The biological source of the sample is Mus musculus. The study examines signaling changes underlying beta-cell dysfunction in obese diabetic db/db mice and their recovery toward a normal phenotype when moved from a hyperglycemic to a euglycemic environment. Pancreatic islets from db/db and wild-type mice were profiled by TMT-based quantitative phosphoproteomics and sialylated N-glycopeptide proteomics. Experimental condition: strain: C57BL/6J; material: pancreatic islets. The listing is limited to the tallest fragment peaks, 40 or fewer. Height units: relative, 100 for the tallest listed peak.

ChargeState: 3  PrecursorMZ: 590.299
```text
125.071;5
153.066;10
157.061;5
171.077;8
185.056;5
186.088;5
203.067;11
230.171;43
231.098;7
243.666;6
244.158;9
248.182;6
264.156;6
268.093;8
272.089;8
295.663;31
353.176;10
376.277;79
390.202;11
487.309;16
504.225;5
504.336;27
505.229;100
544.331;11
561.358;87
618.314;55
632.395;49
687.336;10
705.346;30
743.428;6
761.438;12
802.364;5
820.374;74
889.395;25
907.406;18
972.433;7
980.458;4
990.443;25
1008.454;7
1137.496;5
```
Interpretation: [+229.1629]-C[+57.0215]DISN[+0.9840]STEAGQK[+229.1629]
Assignment confidence: 99%
Alternative assignments: none
Elemental formula: C66[13C]8H123N17[15N]2O28S
Monoisotopic mass: 1767.8715 Da
Share of listed intensity explained: 87%
Backbone bonds with an ion: 11 of 11
Source protein: Angiotensin-converting enzyme 2 (Ace2, Q8R0I0)
Location: 542-553
Measured neutral mass: 1767.875 Da
Annotated peaks: 376.28 is y1+ | 504.34 is y2+ | 561.36 is y3+ | 632.40 is y4+ | 761.44 is y5+ | 390.20 is b1+ | 505.23 is b2+ | 618.31 is b3+ | 705.35 is b4+ | 820.37 is b5+ | 907.41 is b6+ | 1008.45 is b7+ | 1137.50 is b8+ | 487.31 is y2-NH3+ | 244.16 is y2-NH3++ | 544.33 is y3-NH3+ | 743.43 is y5-H2O+ | 687.34 is b4-H2O+ | 802.36 is b5-H2O+ | 889.40 is b6-H2O+ | 990.44 is b7-H2O+ | 980.46 is a7+ | 185.06 is internal SN[+0.9840]-H2O | 186.09 is internal GQ | 203.07 is internal SN[+0.9840] | 231.10 is internal TE | 230.17 is cleaved tag